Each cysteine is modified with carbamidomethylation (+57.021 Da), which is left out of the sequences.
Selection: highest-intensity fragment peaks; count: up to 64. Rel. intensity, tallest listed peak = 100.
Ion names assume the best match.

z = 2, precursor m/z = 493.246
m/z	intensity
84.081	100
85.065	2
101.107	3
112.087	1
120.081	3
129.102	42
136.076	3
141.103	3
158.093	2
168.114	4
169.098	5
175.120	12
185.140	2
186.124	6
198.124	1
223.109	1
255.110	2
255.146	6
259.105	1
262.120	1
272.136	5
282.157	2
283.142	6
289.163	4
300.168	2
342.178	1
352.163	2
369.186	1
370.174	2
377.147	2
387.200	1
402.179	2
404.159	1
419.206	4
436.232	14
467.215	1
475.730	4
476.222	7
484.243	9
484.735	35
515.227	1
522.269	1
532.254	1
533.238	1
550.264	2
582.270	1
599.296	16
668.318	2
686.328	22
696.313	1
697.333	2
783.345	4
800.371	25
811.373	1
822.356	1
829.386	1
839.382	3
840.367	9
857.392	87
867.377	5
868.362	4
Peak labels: immonium K-NH3 84.081, a1 101.107, immonium R-NH3 112.087, immonium F 120.081, immonium Y 136.076, y1-NH3 158.093, b2-H2O 168.114, b2-NH3 169.098, y1 175.120, b2 186.124, internal GNS 259.105, internal FN 262.120, y2-NH3 272.136, b3-H2O 282.157, b3-NH3 283.142, y2 289.163, b3 300.168, b4-H2O 369.186, b4-NH3 370.174, b4 387.200, y3-NH3 419.206, y3 436.232, precursor-H2O++ 484.243, precursor-NH3++ 484.735, a5 522.269, b5-H2O 532.254, b5-NH3 533.238, b5 550.264, y4-NH3 582.270, y4 599.296, y5-H2O 668.318, y5 686.328, b6 697.333, y6-NH3 783.345, y6 800.371, b7 811.373, y7-H2O 839.382, y7-NH3 840.367, y7 857.392
ID: KGNSYFNR (confidence 0.99)
Elemental formula: C43H64N14O13
Monoisotopic mass: 984.4777 Da
Explained intensity: 82%
Bond coverage: 7 of 7
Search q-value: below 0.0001
Observed mass: 984.477 Da
Order taken from the database: none

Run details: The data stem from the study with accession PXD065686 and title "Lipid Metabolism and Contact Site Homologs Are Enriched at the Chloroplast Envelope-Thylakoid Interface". Sample source (organism): Lathyrus oleraceus. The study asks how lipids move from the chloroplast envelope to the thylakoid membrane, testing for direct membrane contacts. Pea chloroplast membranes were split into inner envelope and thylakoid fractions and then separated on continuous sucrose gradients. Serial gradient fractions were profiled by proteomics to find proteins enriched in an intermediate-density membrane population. For digestion, trypsin was used. Measured on Orbitrap Eclipse.